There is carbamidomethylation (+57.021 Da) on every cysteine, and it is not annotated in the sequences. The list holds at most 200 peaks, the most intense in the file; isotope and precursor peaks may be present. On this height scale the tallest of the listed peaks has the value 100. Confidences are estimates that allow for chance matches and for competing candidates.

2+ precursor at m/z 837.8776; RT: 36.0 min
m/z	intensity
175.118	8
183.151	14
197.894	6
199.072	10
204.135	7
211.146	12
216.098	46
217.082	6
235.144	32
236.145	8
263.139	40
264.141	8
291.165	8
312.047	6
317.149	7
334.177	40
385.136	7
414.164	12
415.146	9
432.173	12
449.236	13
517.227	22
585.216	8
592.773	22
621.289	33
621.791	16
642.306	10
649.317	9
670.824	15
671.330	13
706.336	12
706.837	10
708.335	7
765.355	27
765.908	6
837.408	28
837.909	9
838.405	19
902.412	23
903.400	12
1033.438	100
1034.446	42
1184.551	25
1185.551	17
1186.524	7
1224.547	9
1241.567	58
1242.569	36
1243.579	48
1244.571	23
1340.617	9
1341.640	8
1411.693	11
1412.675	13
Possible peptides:
#1 TNTDPLPGDDAESASGK, very strong
Mods: none; Elemental formula: C67H107N19O31; Share of listed intensity explained: 40%; Bonds covered: 8 of 16; From protein: tRNA (guanine-N(7)-)-methyltransferase (trmB, Q1LJU9); Measured neutral mass: 1673.741 Da; Order not fixed by the main ion series: T1-N2, P5-L6, P7-D10, A11-E12, S13-A14, G16-K17
Peak assignments:
204.135 → y2+ +GK
291.165 → y3+ +S
449.236 → y5+ +SA
649.317 → y7+ +AE
1033.438 → y11+
517.227 → y11++
1243.579 → y13+ +PL
216.098 → b2+ +TN
317.149 → b3+ +T
432.173 → b4+ +D
642.306 → b6+ +PL
199.072 → b2-NH3+
414.164 → b4-H2O+
415.146 → b4-NH3+
183.151 → int(PL-CO)
211.146 → int(PL)
217.082 → int(TD)
385.136 → int(PGDD)
585.216 → int(PGDDAE)
1034.446 → y11+ 13C

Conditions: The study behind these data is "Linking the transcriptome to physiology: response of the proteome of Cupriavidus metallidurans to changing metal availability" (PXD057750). Organism(s): Cupriavidus metallidurans CH34. Experimental condition: medium: Tris-buffered mineral salt medium with sodium gluconate. Digest: trypsin. Mass spectrometer Orbitrap Exploris 480, fragmentation HCD.